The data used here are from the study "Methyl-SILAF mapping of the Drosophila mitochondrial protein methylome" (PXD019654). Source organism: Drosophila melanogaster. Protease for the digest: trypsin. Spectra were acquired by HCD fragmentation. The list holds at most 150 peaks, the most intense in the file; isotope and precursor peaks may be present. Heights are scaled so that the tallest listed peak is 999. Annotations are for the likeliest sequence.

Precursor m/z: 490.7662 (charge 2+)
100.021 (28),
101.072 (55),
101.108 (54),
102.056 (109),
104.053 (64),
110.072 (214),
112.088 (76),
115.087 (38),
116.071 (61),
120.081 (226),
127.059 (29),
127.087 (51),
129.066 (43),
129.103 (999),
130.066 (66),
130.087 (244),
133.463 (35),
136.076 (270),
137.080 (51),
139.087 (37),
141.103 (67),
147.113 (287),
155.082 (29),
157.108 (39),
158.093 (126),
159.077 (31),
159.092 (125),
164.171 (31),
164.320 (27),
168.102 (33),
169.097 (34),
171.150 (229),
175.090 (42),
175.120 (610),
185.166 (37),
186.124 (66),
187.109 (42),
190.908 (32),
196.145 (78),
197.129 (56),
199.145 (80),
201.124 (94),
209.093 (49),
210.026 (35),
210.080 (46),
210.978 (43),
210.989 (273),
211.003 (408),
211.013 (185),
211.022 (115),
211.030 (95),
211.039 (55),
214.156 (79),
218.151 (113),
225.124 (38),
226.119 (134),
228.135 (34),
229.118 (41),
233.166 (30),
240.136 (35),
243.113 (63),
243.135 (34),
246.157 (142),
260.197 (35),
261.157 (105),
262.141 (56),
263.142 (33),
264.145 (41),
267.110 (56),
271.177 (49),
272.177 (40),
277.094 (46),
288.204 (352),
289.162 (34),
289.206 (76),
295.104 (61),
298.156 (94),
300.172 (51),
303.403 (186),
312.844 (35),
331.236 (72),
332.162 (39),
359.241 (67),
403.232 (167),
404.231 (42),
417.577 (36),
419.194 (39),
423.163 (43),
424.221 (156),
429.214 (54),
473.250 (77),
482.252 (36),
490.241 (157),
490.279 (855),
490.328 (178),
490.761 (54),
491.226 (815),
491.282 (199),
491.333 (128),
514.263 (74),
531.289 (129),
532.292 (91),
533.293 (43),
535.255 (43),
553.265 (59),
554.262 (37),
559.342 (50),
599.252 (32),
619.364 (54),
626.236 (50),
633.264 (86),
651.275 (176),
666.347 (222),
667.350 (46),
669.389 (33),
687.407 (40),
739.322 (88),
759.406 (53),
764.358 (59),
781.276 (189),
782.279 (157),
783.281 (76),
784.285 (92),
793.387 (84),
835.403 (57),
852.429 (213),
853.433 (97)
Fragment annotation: 147.113 is y1 +K; 261.157 is y2 +N; 424.221 is y3 +Y; 553.265 is y4 +E; 666.347 is y5 +L; 852.429 is y6 +W; 129.103 is y1-H2O; 130.087 is y1-NH3; 535.255 is y4-H2O; 835.403 is y6-NH3; 298.156 is b2-NH3; 101.108 is a1; 482.252 is prec-NH3 2+; 102.056 is immonium E; 136.076 is immonium Y; 159.092 is immonium W; 137.080 is immonium Y 13C; 667.350 is y5 13C; 853.433 is y6 13C
Proposed peptide: KWLEYNK [very high]
Mods: none
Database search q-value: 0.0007
Protein's organism: Drosophila melanogaster
Observed mass: 979.518 Da